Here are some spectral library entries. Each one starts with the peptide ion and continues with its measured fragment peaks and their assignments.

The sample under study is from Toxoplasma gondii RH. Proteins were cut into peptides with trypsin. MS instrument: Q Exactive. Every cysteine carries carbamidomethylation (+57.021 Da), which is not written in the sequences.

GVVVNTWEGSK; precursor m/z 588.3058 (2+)
101.071 5
110.071 8
120.081 11
129.102 67 (a2)
136.076 17
147.112 7 (y1)
157.097 49 (b2)
159.076 34
159.091 5 (imm W)
171.149 34 (internal-VV-CO)
173.129 5
175.119 25
183.149 7
185.092 5
187.071 43
199.144 18 (internal-VV)
210.025 11
211.144 26
212.102 6
213.087 6
230.113 6
233.128 39
233.164 7
256.165 64 (b3)
261.123 17
272.124 12
283.140 4
291.166 21 (y3)
302.098 16
308.158 20
311.171 5
327.239 5 (a4)
355.233 6 (b4)
359.191 4
376.149 5
389.213 6
389.690 8
399.149 7
402.196 5 (y4-H2O)
420.208 15 (y4)
438.214 16
501.751 5 (y9-NH3++)
531.769 6
606.284 17 (y5)
615.309 100
633.332 5
652.411 5
675.390 8
707.334 21 (y6)
716.379 7
717.383 8
778.368 13
788.442 4
803.378 13
804.362 15
805.392 5
821.376 77 (y7)
875.423 63
902.447 6
903.453 13
916.488 9
920.446 57 (y8)
990.445 6
1019.516 26 (y9)
Probability: 99%

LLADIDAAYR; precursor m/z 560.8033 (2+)
120.081 12
175.120 12 (y1)
199.163 5
199.181 82 (a2)
227.175 38 (b2)
300.156 6 (internal-LAD)
480.257 22 (y4)
595.280 25 (y5)
708.367 27 (y6)
823.393 30 (y7)
894.430 100 (y8)
1007.514 14 (y9)
Probability: 99%

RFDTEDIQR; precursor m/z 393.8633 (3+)
101.071 7 (imm Q)
102.055 62 (imm E)
112.087 6 (imm R-NH3)
115.087 4
116.071 18
120.081 8 (imm F)
129.102 7
130.050 15
143.081 12
147.113 7
157.108 8 (y1-H2O)
158.093 5 (y1-NH3)
161.092 17
171.076 8
175.119 49 (y1)
183.113 4
187.144 5
189.087 13
199.071 6
201.123 26 (internal-DI-CO)
208.634 6 (y3++)
226.154 5
227.066 4
229.119 5 (internal-DI)
237.626 9
242.150 4 (internal-IQ)
244.165 42
251.624 5 (b4-H2O++)
256.166 6
268.140 5
269.125 5
272.171 5
276.182 8 (a2)
284.160 5
285.166 5 (y2-H2O)
286.151 29 (y2-NH3)
302.146 5
303.177 80 (y2)
316.145 6 (b5-H2O++)
321.204 5
347.220 8
363.227 5
384.734 6
414.272 5
416.261 59 (y3)
419.203 76 (b3)
426.245 4
476.218 11
485.308 18
492.257 10 (a4)
502.241 48 (b4-H2O)
513.277 5 (y4-H2O)
514.264 5 (y4-NH3)
520.251 56 (b4)
531.289 100 (y4)
537.277 5
598.392 18
621.299 8 (a5)
642.320 14 (y5-H2O)
649.292 20 (b5)
660.334 8 (y5)
702.281 4
746.308 6 (b6-H2O)
764.319 39 (b6)
Probability: 99%

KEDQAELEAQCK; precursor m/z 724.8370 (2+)
101.072 3 (imm Q)
101.108 8 (a1)
129.102 100 (y1-H2O)
130.086 8 (y1-NH3)
133.043 11 (imm C(cam))
147.113 19 (y1)
195.113 7
199.107 3
200.104 4 (internal-QA)
222.123 3
240.134 34 (b2-H2O)
244.093 3 (internal-DQ)
258.146 14 (b2)
289.133 10 (y2-H2O)
290.118 8 (y2-NH3)
307.143 86 (y2)
355.123 3
355.160 7 (b3-H2O)
356.145 7 (b3-NH3)
373.172 41 (b3)
417.191 14 (y3-H2O)
418.173 14 (y3-NH3)
435.203 16 (y3)
444.172 8 (internal-EDQA)
466.193 10
484.205 12 (b4-NH3)
501.233 7 (b4)
506.239 59 (y4)
555.243 7 (b5-NH3)
572.268 11 (b5)
635.283 34 (y5)
636.275 3
651.784 8 (b11++)
679.334 7
683.293 6 (b6-H2O)
684.287 4 (b6-NH3)
701.305 16 (b6)
702.329 3
707.318 7
715.833 21 (precursor-H2O++)
716.325 72 (precursor-NH3++)
748.363 38 (y6)
797.369 7 (b7-NH3)
814.388 15 (b7)
859.398 3 (y7-H2O)
877.407 35 (y7)
943.437 35 (b8)
948.445 44 (y8)
1014.468 21 (b9)
1031.503 6
1059.474 16 (y9-NH3)
1076.499 29 (y9)
1125.508 3 (b10-NH3)
1142.533 32 (b10)
1191.529 61 (y10)
1302.552 9 (b11)
1320.572 47 (y11)
Probability: 99%

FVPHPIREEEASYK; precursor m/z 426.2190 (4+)
103.055 4
110.072 29 (imm H)
119.049 1
120.081 100 (imm F)
129.102 15 (y1-H2O)
130.086 12 (y1-NH3)
136.076 28 (imm Y)
147.113 15 (y1)
162.102 8
166.061 27
175.119 1
190.097 1
207.124 16 (internal-PH-CO)
219.149 42 (a2)
223.107 1
235.119 53 (internal-PH)
235.142 3
241.131 1 (b4++)
246.127 3
247.145 5 (b2)
292.165 1 (y2-H2O)
310.175 6 (y2)
397.208 3 (y3)
407.873 3 (y10+++)
413.207 1
446.271 5
447.718 1
450.243 1
453.560 18 (y11+++)
456.723 1
468.244 3 (y4)
485.912 6 (y12+++)
506.241 1 (y8++)
516.250 1
525.254 2
562.781 4 (y9++)
578.303 4 (b5)
602.302 5 (y10-H2O++)
611.308 100 (y10++)
625.327 1 (internal-PIREE)
679.837 10 (y11++)
754.369 5 (internal-PIREEE)
797.407 1
825.405 6
884.442 2
894.428 7
912.440 11
1047.509 5
1049.493 1
1075.498 5
Probability: 99%

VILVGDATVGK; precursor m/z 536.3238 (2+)
120.081 1
129.102 11 (y1-H2O)
130.086 1 (y1-NH3)
147.113 1 (y1)
157.097 3 (internal-VG)
167.055 1
175.119 1
185.165 100 (a2)
187.144 7
199.180 4 (internal-IL-CO)
204.134 8 (y2)
213.159 66 (b2)
227.175 3 (internal-IL)
244.166 3
254.150 3
272.124 1 (internal-VGD)
281.222 3
299.061 7
303.202 9 (y3)
326.243 20 (b3)
327.130 4
345.136 2
404.250 5 (y4)
415.035 1
426.198 7
428.746 9
444.207 3
475.287 9 (y5)
525.266 3
526.709 1
539.279 4
557.293 3
590.312 3 (y6)
603.340 1
638.352 3
647.335 42 (y7)
656.359 1
688.330 1
746.402 30 (y8)
759.428 3
846.402 3
856.480 3
859.486 49 (y9)
972.568 4 (y10)
973.560 1
Probability: 99%